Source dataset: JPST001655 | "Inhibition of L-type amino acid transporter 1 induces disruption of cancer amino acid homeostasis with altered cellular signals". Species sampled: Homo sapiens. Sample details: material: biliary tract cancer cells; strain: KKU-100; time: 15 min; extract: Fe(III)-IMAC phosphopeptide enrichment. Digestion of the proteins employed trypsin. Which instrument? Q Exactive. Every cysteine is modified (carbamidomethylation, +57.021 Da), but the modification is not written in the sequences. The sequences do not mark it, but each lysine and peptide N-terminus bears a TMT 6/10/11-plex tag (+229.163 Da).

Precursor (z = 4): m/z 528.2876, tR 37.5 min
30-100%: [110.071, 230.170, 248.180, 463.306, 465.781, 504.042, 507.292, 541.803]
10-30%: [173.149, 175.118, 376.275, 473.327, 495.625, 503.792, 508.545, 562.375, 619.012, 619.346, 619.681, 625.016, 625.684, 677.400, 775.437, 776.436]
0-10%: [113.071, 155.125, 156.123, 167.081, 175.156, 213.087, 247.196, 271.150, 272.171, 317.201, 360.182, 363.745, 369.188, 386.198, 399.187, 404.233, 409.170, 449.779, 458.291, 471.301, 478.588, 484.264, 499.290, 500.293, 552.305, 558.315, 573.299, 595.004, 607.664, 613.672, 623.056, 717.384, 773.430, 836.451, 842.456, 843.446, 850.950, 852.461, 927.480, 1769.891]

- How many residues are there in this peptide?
  Its length is 12 residues.

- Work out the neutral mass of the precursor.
  2109.121 Da, found by subtracting 1.00728 from the m/z and multiplying the difference by 4.

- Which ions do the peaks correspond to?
  * 376.275 = y1
* 463.306 = y2
* 562.375 = y3
* 677.400 = y4
* 465.781 = y6^2
* 317.201 = b1
* 404.233 = b2
* 271.150 = b3^2
* 449.779 = b4^2
* 507.292 = b5^2
* 500.293 = y7-H3PO4^2
* 541.803 = b6-H3PO4^2
* 503.792 = parent-H3PO4^4
* 369.188 = int PRD
* 110.071 = imm. H
* 230.170 = intact tag
* 504.042 = parent-H3PO4^4 iso1

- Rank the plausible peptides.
  SSHKDS(ph)PRDVSK
Estimated probability: 0.99